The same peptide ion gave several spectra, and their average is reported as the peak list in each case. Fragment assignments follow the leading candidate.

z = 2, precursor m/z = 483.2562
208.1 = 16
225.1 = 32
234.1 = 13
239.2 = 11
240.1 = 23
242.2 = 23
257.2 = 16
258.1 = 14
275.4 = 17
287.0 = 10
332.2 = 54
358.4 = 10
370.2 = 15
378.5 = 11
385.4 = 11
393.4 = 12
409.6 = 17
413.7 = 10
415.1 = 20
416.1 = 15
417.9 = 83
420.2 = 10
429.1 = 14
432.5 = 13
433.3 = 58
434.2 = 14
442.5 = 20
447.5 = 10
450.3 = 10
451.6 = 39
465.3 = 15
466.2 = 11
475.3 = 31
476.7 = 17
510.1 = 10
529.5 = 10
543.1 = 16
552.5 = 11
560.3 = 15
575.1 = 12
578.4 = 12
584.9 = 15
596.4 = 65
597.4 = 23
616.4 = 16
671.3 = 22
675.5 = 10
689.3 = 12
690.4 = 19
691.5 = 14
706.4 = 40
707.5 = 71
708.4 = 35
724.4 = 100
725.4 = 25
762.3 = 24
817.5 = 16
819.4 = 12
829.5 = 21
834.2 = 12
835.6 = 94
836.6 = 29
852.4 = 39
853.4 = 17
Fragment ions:
y3 +GQK: 332.2
y4 +T: 433.3
y5 +Y: 596.4
y6 +Q: 724.4
y7 +Q: 852.4
b2 +IQ: 242.2
b3 +Q: 370.2
b7: 819.4
y2-H2O: 257.2
b2-NH3: 225.1
b5-H2O: 616.4
y4 iso1: 434.2
y5 iso1: 597.4
y6 iso1: 725.4
y7 iso1: 853.4
Peptide call: IQQYTGQK - very strong
Molecular formula: C42H68N12O14
Theoretical neutral mass: 964.4978 Da
Intensity explained: 34%
From protein: Probable acyltransferase FabY (fabY, P0ADQ2)
Residues the ladder does not order: G6-Q7

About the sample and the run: Sample species: Escherichia coli. Peptides were fragmented with HCD. Fragments were measured at unit resolution, so match them within 0.5 m/z.